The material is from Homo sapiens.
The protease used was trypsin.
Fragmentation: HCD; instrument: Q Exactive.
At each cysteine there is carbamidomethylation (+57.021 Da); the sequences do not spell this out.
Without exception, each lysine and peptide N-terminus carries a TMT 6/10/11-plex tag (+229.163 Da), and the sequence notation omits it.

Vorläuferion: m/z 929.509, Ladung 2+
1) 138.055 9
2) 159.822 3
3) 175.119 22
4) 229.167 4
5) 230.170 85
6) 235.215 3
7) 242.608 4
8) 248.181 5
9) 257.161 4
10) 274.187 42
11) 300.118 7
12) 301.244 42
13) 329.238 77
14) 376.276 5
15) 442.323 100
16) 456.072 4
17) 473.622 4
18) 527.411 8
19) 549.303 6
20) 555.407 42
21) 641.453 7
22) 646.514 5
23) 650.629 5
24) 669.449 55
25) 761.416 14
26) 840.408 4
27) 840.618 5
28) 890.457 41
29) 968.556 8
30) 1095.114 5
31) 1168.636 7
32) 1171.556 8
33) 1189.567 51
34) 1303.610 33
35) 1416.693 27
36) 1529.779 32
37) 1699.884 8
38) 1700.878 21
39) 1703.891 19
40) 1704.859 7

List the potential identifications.
- VLINPSDEAVSTEVR - high

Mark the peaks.
175.119 → y1
230.170 → tag ion
257.161 → y2-NH3
274.187 → y2
300.118 → int PSD
301.244 → a1
329.238 → b1
442.323 → b2
527.411 → a3
555.407 → b3
641.453 → a4
669.449 → b4
761.416 → y7
890.457 → y8
968.556 → b7
1168.636 → b9
1171.556 → y11-H2O
1189.567 → y11
1303.610 → y12
1416.693 → y13
1529.779 → y14

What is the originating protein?
Microtubule-associated protein 1B (MAP1B, P46821), residues 111 to 125.

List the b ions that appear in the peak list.
b1, b2, b3, b4, b7 and b9.

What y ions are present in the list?
y1, y2, y7, y8, y11, y12, y13 and y14.

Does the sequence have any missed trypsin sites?
No site was missed.